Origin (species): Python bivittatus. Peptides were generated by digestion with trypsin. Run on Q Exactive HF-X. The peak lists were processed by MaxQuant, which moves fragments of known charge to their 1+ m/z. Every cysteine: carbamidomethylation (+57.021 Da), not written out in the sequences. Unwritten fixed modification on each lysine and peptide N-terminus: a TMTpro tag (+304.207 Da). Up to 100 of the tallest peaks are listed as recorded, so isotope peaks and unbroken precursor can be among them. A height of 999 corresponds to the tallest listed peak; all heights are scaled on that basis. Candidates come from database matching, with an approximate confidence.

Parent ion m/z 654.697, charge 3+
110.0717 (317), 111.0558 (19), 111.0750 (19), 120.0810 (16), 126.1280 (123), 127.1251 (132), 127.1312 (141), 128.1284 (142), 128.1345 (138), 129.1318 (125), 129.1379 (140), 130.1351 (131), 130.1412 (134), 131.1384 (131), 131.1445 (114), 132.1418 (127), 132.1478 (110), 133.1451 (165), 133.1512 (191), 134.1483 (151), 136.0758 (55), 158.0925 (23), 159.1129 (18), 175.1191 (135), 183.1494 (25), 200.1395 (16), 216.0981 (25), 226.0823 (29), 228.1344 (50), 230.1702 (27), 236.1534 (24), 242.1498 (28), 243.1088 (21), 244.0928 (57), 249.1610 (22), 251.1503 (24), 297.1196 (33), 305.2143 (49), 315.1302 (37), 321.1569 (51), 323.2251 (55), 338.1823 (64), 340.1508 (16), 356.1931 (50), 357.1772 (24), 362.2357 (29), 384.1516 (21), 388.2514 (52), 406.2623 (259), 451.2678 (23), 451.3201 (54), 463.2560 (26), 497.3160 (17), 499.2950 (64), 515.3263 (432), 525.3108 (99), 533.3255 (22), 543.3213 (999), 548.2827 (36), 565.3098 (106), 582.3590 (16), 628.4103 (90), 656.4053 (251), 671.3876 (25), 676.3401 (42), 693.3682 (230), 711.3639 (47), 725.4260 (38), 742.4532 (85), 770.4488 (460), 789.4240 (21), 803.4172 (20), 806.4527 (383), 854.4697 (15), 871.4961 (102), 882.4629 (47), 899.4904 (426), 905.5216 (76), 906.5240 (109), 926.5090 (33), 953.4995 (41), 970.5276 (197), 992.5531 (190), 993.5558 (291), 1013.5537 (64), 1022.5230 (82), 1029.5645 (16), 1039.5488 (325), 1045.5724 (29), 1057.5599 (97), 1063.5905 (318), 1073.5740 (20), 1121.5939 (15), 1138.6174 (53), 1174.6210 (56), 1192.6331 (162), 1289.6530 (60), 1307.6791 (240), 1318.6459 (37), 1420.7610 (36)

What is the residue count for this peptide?
Number of residues: 14.

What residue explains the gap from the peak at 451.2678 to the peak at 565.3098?
The step is 114.0420; asparagine (N) has residue mass 114.0429 and matches it.

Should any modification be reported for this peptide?
No reportable modification.

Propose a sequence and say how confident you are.
1) THLNEASVLQNLYR | 99%

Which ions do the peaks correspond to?
imm(H) at 110.07; imm(H) isotope at 111.08; reporter at 126.13; reporter at 127.13; reporter at 127.13; reporter at 128.13; reporter at 128.13; reporter at 129.13; reporter at 129.14; reporter at 130.14; reporter at 130.14; reporter at 131.14; reporter at 131.14; reporter at 132.14; reporter at 132.15; reporter at 133.15; reporter at 133.15; reporter at 134.15; imm(Y) at 136.08; y1-NH3 at 158.09; y1 at 175.12; int. LN-CO at 200.14; int. NE-CO at 216.10; int. NE-H2O at 226.08; int. LN at 228.13; int. LQ at 242.15; int. QN at 243.11; int. NE at 244.09; int. HL at 251.15; int. NEA-H2O at 297.12; whole tag at 305.21; int. NEA at 315.13; y2-NH3 at 321.16; y2 at 338.18; int. LQN at 356.19; int. LNE at 357.18; b1 at 406.26; y3 at 451.27; a2 at 515.33; b2-H2O at 525.31; b2 at 543.32; y4-NH3 at 548.28; y4 at 565.31; a3 at 628.41; b3 at 656.41; y5-NH3 at 676.34; y5 at 693.37; a4 at 742.45; b4 at 770.45; y6-NH3 at 789.42; y6 at 806.45; a5 at 871.50; b5-NH3 at 882.46; b5 at 899.49; y7 at 905.52; b6-NH3 at 953.50; b6 at 970.53; y8 at 992.55; a7 at 1029.56; b7-H2O at 1039.55; y9-H2O at 1045.57; b7 at 1057.56; y9 at 1063.59; b8-H2O at 1138.62; y10-H2O at 1174.62; y10 at 1192.63; y11-NH3 at 1289.65

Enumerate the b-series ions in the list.
b1, b2, b3, b4, b5, b6 and b7.

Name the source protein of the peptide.
Myosin heavy chain, cardiac muscle isoform isoform X3 (LOC103050634, A0A9F2QWV4), residues 181 to 194.